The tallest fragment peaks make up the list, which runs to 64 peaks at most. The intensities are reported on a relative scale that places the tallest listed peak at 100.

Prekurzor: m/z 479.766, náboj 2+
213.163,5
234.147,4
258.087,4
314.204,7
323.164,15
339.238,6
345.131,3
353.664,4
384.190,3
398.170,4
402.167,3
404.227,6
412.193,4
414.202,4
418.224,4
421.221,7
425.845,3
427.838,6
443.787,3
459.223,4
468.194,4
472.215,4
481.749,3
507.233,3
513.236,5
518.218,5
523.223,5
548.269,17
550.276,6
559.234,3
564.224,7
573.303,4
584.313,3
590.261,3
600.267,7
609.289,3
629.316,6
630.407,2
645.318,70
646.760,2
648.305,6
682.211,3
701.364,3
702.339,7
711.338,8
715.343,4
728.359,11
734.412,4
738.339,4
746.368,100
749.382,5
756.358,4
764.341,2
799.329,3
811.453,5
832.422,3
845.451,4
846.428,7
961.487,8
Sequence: IVTPANESK
Estimated probability: 99%
Runners-up: n/a
Modifications: none
Elemental formula: C41H71N11O15
Bond coverage: 5 of 8
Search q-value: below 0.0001
Species: Flavobacterium johnsoniae
Peaks accounted for:
213.163: b2
234.147: y2
314.204: b3
323.164: y6²⁺
384.190: internal-TPAN
459.223: y4-H2O
548.269: y5
645.318: y6
728.359: y7-H2O
746.368: y7
845.451: y8

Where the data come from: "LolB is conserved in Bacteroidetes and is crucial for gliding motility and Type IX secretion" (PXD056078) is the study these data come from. Material from Flavobacterium johnsoniae was analysed. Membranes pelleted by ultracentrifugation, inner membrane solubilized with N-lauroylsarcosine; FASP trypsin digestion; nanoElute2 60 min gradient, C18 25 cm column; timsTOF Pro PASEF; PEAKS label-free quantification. The enzyme used for digestion was trypsin. The measurements were made on timsTOF Pro.